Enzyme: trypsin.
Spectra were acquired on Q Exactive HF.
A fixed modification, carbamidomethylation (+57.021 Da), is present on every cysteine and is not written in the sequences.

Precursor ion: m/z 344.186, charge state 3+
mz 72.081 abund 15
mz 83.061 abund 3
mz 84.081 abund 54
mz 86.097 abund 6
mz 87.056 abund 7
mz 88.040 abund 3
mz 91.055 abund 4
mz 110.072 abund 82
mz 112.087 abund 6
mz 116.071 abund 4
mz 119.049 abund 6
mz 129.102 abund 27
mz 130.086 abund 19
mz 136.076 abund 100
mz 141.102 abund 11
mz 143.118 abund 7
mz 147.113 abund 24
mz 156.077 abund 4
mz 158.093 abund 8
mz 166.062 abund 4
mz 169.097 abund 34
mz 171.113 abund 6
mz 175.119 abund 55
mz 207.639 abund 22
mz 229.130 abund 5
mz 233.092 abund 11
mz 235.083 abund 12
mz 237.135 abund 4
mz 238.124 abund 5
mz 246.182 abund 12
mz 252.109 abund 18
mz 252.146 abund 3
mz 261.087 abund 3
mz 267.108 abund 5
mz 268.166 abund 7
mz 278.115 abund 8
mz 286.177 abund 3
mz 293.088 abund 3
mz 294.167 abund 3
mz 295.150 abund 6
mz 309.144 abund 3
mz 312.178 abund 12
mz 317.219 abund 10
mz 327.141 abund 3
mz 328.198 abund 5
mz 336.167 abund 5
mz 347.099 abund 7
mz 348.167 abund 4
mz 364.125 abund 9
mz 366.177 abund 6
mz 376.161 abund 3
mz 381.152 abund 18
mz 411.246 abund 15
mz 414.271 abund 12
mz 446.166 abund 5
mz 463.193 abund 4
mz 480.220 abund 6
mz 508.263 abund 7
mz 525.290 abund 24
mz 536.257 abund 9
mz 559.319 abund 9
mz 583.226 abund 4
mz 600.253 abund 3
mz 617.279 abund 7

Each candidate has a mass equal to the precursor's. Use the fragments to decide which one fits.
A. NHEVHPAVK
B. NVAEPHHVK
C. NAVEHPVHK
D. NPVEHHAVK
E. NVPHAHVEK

(A)
The counts of b and y ions that match are 10 for A, 2 for B, 1 for C, 3 for D and 1 for E.

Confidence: confident, 99%
Fragment annotation:
| m/z | ion |
|---|---|
| 72.081 | immonium V |
| 84.081 | immonium K-NH3 |
| 87.056 | a1 |
| 110.072 | immonium H |
| 129.102 | y1-H2O |
| 130.086 | y1-NH3 |
| 147.113 | y1 |
| 207.639 | y4(2+) |
| 235.083 | b2-NH3 |
| 246.182 | y2 |
| 252.109 | b2 |
| 268.166 | internal-PAV |
| 309.144 | b5(2+) |
| 317.219 | y3 |
| 348.167 | internal-HEV-H2O |
| 364.125 | b3-NH3 |
| 366.177 | internal-HEV |
| 381.152 | b3 |
| 414.271 | y4 |
| 463.193 | b4-NH3 |
| 480.220 | b4 |
| 600.253 | b5-NH3 |
| 617.279 | b5 |